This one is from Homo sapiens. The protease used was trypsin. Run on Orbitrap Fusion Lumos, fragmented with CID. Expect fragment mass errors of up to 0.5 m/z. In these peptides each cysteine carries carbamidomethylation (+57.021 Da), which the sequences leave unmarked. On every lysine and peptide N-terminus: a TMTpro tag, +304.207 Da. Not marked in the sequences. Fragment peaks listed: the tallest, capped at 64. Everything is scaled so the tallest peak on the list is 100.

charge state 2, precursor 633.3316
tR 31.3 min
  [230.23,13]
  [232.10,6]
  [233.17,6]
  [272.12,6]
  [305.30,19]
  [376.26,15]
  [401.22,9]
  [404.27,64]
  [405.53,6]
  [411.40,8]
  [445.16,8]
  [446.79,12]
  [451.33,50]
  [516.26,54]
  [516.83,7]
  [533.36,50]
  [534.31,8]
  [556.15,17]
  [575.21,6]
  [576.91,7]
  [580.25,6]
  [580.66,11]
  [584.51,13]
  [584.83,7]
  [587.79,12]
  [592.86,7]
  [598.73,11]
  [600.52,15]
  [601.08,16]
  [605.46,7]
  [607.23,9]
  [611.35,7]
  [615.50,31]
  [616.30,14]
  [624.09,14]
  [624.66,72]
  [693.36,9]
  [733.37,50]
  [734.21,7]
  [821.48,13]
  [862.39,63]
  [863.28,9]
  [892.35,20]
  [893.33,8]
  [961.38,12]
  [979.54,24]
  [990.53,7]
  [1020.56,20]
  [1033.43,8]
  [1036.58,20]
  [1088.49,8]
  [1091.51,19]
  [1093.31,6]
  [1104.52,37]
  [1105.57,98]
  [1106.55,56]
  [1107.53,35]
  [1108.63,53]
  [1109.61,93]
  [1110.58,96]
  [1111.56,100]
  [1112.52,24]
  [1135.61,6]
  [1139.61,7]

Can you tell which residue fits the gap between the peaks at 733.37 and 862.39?
A gap of 129.02 fits glutamate (E), residue mass 129.04.

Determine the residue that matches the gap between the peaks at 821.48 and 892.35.
It works out to 70.87, which fits alanine (A) (residue mass 71.04).

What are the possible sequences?
1. VECQAQAR (confidence 99%)

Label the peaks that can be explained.
445.16	y4
733.37	y6
862.39	y7
404.27	b1
533.36	b2
693.36	b3
821.48	b4
892.35	b5
1020.56	b6
1091.51	b7
376.26	a1
624.66	precursor-18(2+)
534.31	b2 isotope
734.21	y6 isotope
863.28	y7 isotope
893.33	b5 isotope

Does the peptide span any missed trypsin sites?
It has none.

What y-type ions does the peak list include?
y4, y6 and y7.

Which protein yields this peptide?
Nuclear autoantigen Sp-100 (SP100, P23497), residues 307 to 314.